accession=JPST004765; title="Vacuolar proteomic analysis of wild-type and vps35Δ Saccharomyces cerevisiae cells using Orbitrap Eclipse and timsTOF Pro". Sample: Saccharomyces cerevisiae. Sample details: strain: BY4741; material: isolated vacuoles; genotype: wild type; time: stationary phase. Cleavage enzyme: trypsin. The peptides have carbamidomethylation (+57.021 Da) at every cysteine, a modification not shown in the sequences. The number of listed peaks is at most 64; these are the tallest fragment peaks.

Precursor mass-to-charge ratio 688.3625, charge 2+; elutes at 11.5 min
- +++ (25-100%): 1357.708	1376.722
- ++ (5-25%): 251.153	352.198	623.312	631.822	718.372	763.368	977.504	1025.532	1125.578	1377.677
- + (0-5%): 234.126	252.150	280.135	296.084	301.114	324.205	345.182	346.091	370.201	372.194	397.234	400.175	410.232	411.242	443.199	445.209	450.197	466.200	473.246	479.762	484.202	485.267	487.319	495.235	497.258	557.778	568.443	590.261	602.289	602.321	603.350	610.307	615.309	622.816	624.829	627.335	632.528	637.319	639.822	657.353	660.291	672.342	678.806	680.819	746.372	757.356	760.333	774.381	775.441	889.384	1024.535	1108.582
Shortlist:
* IHTSYTADQLVK [confident]
Theoretical neutral mass: 1374.7143 Da; Organism: Saccharomyces cerevisiae
Interpreted peaks:
ion	m/z
b2	251.153
a3	324.205
b3	352.198
b8++	445.209
y4	487.319
b5	602.289
b11++	615.309
y11-H2O++	622.816
y11-NH3++	623.312
y11++	631.822
b7	774.381
y9	1024.535
y10	1125.578